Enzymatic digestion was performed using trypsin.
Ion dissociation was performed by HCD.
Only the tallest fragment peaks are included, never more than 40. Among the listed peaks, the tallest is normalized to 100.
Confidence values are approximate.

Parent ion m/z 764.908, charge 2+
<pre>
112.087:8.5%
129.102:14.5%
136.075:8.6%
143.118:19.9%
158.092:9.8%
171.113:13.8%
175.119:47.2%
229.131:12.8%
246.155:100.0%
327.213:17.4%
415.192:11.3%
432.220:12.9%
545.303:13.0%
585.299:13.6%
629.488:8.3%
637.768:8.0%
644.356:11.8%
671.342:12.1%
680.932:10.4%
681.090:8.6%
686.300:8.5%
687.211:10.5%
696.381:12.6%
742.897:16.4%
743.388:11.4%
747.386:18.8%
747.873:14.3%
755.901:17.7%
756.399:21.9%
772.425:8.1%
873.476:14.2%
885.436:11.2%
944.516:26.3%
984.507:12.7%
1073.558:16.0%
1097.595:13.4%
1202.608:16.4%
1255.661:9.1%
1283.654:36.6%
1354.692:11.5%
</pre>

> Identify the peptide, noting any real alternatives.
AVREEATQVLGEAR
Confidence: very high

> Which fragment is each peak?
[(246.155, "y2"), (175.119, "y1"), (1283.654, "b12"), (944.516, "y9"), (756.399, "prec-NH3++"), (143.118, "a2"), (755.901, "prec-H2O++"), (327.213, "b3"), (1202.608, "y11"), (1073.558, "y10"), (873.476, "y8"), (171.113, "b2"), (585.299, "b5"), (1097.595, "b10"), (545.303, "y5"), (432.220, "y4"), (229.131, "y2-NH3"), (984.507, "b9"), (671.342, "y12-NH3++"), (1354.692, "b13"), (415.192, "y4-NH3"), (885.436, "b8"), (158.092, "y1-NH3"), (1255.661, "a12"), (112.087, "R-NH3 immonium"), (772.425, "y7")]

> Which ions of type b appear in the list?
b2, b3, b5, b8, b9, b10, b12 and b13.